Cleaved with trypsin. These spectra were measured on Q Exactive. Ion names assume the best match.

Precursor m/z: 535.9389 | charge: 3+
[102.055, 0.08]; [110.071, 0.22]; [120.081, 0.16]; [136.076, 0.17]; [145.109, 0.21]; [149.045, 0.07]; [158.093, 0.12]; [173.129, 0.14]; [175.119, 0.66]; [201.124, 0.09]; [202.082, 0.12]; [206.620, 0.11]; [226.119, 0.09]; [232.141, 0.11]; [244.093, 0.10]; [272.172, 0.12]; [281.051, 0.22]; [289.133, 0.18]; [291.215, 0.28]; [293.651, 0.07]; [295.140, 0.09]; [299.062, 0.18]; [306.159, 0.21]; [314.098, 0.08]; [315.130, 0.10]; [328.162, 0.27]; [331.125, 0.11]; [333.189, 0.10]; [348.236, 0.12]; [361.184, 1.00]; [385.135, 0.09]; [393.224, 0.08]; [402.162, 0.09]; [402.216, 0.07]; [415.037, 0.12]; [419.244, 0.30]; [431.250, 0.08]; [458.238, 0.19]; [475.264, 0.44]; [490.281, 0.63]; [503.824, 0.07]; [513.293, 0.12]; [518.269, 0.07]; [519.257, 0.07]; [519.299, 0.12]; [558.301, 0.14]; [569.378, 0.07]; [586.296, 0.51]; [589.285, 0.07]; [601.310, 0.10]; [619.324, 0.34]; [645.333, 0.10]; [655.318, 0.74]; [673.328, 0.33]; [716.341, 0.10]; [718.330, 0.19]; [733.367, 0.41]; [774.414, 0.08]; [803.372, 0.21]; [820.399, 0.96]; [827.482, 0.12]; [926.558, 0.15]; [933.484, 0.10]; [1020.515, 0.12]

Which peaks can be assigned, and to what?
y1 at 175.119, y2 at 306.159, y3 at 419.244, y4 at 490.281, y5 at 619.324, y6 at 733.367, y7 at 820.399, y8 at 933.484, y9 at 1020.515, b1 at 232.141, b2 at 361.184, b3 at 458.238, b4 at 586.296, b5 at 673.328, y1-NH3 at 158.093, y2-NH3 at 289.133, y3-NH3 at 402.216, y5-H2O at 601.310, y6-NH3 at 716.341, y7-NH3 at 803.372, b5-H2O at 655.318, a2 at 333.189, a4 at 558.301, a5 at 645.333, int(SL-CO) at 173.129, int(SL) at 201.124, int(SN) at 202.082, int(PQ) at 226.119, int(NE) at 244.093, int(NEA) at 315.130, int(SNE) at 331.125, int(SNEA) at 402.162, E immonium at 102.055, intact tag at 145.109

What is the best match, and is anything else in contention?
- [iTRAQ4plex]-SEPQSLSNEALMR (0.99)